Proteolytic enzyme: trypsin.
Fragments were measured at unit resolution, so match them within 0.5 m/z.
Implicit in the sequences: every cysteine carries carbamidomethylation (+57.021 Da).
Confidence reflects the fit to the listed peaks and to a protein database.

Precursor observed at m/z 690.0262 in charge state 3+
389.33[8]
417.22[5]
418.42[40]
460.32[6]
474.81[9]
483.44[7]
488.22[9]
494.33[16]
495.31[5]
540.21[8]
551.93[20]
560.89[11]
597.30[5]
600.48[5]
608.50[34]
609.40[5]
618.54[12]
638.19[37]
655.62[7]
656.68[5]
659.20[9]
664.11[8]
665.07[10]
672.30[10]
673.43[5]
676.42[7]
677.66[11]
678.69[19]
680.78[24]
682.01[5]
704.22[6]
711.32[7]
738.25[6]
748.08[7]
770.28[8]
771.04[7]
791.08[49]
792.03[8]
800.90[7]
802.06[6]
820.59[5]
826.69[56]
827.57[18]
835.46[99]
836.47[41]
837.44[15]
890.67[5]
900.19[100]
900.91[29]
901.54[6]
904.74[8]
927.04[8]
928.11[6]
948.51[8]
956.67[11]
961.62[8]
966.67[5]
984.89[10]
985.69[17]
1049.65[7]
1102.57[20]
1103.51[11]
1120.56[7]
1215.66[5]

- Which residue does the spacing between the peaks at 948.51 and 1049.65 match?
  That is a gap of 101.14, so it matches threonine (T) (residue mass 101.05).

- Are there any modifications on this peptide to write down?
  No reportable modification.

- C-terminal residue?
  K, lysine.

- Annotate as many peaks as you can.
  y4+ 494.33
y7+ 835.46
y7++ 418.42
y8+ 948.51
y8++ 474.81
y9+ 1049.65
y14++ 791.08
y15++ 826.69
y16++ 900.19
y17++ 956.67
y17+++ 638.19
y18++ 984.89
b4+ 417.22
b5+ 488.22
b7+ 704.22
b11+ 1120.56
b11++ 560.89
b18++ 961.62
b11-H2O+ 1102.57
b11-H2O++ 551.93
b12-H2O+ 1215.66
b12-H2O++ 608.50
a4+ 389.33
a5+ 460.32
y4+ isotope 495.31
b11-H2O+ isotope 1103.51

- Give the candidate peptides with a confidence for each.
  VGIFASEDSITLPEDPHIK
Confidence in the match: 0.99

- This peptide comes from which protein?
  39S ribosomal protein L9, mitochondrial (CGI_10012755, K1P3R7), residues 91 to 109.

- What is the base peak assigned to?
  Assignment for m/z 900.19: y16++, i.e. the last 16 residues (FASEDSITLPEDPHIK), charge 2+.

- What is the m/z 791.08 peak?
  The m/z 791.08 peak is y14++, meaning the last 14 residues (SEDSITLPEDPHIK), charge 2+.